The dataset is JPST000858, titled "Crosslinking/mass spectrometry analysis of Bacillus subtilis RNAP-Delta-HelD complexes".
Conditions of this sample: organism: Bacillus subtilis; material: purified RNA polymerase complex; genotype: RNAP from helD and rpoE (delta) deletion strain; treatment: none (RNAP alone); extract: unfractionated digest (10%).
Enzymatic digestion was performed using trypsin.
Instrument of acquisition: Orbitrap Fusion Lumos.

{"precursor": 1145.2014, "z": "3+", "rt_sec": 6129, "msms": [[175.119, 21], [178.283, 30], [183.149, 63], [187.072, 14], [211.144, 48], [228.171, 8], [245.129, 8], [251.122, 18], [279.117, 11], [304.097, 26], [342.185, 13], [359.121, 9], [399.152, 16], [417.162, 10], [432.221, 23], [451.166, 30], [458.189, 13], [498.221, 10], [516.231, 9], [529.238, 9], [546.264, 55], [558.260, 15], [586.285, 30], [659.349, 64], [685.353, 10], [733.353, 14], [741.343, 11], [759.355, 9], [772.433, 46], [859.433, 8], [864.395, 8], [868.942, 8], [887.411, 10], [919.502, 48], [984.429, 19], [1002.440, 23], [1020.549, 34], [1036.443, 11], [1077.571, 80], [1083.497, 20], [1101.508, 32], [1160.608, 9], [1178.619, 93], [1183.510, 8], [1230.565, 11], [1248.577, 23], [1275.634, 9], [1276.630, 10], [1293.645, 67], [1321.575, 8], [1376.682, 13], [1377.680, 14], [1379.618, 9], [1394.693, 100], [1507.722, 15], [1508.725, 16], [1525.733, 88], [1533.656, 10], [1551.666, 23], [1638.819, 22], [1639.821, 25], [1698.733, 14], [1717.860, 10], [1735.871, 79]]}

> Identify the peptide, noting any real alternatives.
* ETGEVKDQDVFMGDFPIMTDTGTFIINGAER - 0.99

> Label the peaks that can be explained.
175.119 -> y1; 183.149 -> int. PI-CO; 187.072 -> int. GE; 211.144 -> int. PI; 228.171 -> int. VK; 245.129 -> int. FP; 251.122 -> int. FM-CO; 279.117 -> int. FM; 304.097 -> int. MGD; 342.185 -> int. PIM; 359.121 -> int. DQD; 399.152 -> b4-H2O; 417.162 -> b4; 432.221 -> y4; 451.166 -> int. FMGD; 458.189 -> int. DQDV; 498.221 -> b5-H2O; 516.231 -> b5; 529.238 -> y5-NH3; 546.264 -> y5; 558.260 -> int. PIMTD; 659.349 -> y6; 741.343 -> b7-H2O; 759.355 -> b7; 772.433 -> y7; 859.433 -> y16-H2O^2+; 887.411 -> b8; 919.502 -> y8; 984.429 -> b9-H2O; 1002.440 -> b9; 1020.549 -> y9; 1077.571 -> y10; 1083.497 -> b10-H2O; 1101.508 -> b10; 1160.608 -> y11-H2O; 1178.619 -> y11; 1230.565 -> b11-H2O; 1248.577 -> b11; 1275.634 -> y12-H2O; 1276.630 -> y12-NH3; 1293.645 -> y12; 1376.682 -> y13-H2O; 1377.680 -> y13-H2O isotope; 1379.618 -> b12; 1394.693 -> y13; 1507.722 -> y14-H2O; 1508.725 -> y14-H2O isotope; 1525.733 -> y14; 1533.656 -> b14-H2O; 1551.666 -> b14; 1638.819 -> y15; 1639.821 -> y15 isotope; 1698.733 -> b15; 1717.860 -> y16-H2O; 1735.871 -> y16

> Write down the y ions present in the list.
y1, y4, y5, y6, y7, y8, y9, y10, y11, y12, y13, y14, y15 and y16.